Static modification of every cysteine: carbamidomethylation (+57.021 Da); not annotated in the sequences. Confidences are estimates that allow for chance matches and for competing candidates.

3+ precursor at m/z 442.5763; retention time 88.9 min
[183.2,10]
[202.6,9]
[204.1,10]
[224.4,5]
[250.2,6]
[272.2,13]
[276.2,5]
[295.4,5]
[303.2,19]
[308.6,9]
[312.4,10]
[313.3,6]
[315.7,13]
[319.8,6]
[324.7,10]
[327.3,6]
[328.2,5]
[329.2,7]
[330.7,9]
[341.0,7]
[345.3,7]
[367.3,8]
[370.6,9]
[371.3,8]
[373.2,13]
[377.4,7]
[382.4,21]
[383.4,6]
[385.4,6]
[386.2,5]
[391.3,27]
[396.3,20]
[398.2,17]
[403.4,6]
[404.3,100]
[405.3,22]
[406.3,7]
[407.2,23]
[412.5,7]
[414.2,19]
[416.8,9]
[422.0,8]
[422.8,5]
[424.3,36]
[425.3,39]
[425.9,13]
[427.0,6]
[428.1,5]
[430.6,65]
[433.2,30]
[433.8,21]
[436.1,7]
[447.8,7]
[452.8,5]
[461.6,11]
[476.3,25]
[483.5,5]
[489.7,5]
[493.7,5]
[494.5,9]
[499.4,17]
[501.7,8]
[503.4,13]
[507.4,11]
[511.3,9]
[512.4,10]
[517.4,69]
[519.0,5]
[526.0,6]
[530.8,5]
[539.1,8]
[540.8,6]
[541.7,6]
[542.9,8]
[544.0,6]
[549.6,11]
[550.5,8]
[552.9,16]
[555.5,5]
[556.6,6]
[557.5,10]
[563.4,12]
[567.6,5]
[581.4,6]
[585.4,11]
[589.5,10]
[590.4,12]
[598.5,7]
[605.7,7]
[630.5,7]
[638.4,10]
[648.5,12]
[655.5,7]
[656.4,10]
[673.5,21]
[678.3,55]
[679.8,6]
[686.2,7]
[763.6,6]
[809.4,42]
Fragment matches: 204.1 -> y2 | 276.2 -> b2 | 303.2 -> y3 | 324.7 -> y6^2 | 382.4 -> y7^2 | 404.3 -> y4 | 425.9 -> y8^2 | 476.3 -> b4 | 499.4 -> y5-H2O | 503.4 -> b9-H2O^2 | 512.4 -> b9^2 | 517.4 -> y5 | 590.4 -> b11^2 or y11-H2O^2 | 648.5 -> y6 | 678.3 -> b6 | 809.4 -> b7
Top hit: KFTVSDMLTVGK [high, 99%]
Mods: none; Formula: C59H100N14O18S; Theoretical neutral mass: 1324.7061 Da; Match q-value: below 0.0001; Protein: Uncharacterized protein (NWMN_1323, A0A0H3K8I5); Position in protein: 24-35; Species: Staphylococcus aureus; Measured neutral mass: 1324.707 Da

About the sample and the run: Biological source: Staphylococcus aureus subsp. aureus str. Newman. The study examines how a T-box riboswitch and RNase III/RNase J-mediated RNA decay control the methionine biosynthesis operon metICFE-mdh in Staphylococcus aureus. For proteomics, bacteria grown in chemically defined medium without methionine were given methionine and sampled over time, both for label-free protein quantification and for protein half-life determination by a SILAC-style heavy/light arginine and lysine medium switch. Proteins were subjected to digestion with trypsin. The data were collected using CID fragmentation. Low-resolution MS/MS; allow 0.5 m/z on fragment masses.